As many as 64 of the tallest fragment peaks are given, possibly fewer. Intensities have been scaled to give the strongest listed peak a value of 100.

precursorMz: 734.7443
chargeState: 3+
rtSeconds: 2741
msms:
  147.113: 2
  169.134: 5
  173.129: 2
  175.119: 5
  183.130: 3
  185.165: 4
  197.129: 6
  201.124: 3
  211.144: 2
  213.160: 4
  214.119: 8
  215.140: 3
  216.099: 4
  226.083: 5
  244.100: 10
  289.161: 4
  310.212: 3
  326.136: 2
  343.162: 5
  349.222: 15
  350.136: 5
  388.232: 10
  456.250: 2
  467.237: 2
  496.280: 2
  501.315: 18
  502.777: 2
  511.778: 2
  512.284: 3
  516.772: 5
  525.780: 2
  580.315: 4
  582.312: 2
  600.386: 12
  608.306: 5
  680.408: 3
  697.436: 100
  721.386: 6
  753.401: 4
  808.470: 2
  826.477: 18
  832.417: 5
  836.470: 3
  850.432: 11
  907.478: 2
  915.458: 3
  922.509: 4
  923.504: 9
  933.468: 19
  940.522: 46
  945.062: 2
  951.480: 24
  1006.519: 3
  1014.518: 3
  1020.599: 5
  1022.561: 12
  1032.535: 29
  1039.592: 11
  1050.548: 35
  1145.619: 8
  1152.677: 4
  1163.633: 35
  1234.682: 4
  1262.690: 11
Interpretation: ELLDHLETVLVNEPVIVNR
How sure: confident, 99%
Mass error: +2.5 ppm | Intensity explained: 86% | Bond coverage: 14 of 18 | Precursor neutral mass: 2201.211 Da
Matched peaks: 175.119 y1 | 289.161 y2 | 388.232 y3 | 501.315 y4 | 600.386 y5 | 697.436 y6 | 349.222 y6²⁺ | 826.477 y7 | 940.522 y8 | 1039.592 y9 | 1152.677 y10 | 608.306 b5 | 721.386 b6 | 850.432 b7 | 951.480 b8 | 1050.548 b9 | 525.780 b9²⁺ | 1163.633 b10 | 753.401 b13²⁺ | 680.408 y6-NH3 | 808.470 y7-H2O | 922.509 y8-H2O | 923.504 y8-NH3 | 1022.561 y9-NH3 | 832.417 b7-H2O | 933.468 b8-H2O | 467.237 b8-H2O²⁺ | 1032.535 b9-H2O | 516.772 b9-H2O²⁺ | 1145.619 b10-H2O | 215.140 a2 | 169.134 PV-CO internal | 173.129 TV-CO internal | 185.165 VL-CO internal | 197.129 PV internal | 201.124 TV internal | 213.160 VL internal | 214.119 VN internal | 310.212 PVI internal | 343.162 VNE internal | 456.250 LVNE internal

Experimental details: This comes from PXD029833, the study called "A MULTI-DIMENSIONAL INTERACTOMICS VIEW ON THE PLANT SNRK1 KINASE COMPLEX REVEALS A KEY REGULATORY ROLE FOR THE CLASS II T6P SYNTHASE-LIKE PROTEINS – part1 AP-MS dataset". Organism(s): Arabidopsis thaliana. Digestion protease: trypsin.